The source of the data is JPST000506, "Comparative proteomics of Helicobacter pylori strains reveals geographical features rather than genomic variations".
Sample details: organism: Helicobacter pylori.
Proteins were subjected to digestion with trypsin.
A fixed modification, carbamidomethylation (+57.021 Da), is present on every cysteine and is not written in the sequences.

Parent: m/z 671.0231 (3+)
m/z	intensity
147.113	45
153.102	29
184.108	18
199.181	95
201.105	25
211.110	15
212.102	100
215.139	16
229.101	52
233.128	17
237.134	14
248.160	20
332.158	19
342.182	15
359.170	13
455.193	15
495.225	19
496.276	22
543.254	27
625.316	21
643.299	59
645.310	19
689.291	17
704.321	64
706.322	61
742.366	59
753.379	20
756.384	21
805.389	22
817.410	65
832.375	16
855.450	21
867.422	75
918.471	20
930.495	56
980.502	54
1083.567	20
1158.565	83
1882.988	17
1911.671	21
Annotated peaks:
- y1, 147.113
- y2, 248.160
- y4, 496.276
- y5, 625.316
- y6, 753.379
- y7, 867.422
- y8, 980.502
- a2, 199.181
- PYA internal, 332.158
- PYAY internal, 495.225
- PNPYA internal, 543.254
- PNPYAY internal, 706.322
Assignment: LLPNPYAYVLNQETFTK [strong, 90%]
Modified residues: none
Calculated monoisotopic mass: 2010.0462 Da
Precursor error: +0.6 ppm
Bond coverage: 7 of 16
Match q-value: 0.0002
Order not fixed by the main ion series: L1-V9, T14-F15
Likely interfering peptide: IPNFFHVPMILNEEGQK/3 at m/z 671.68, with y6 704.321, b6 756.384, y7 817.410, b7 855.450, y8 930.495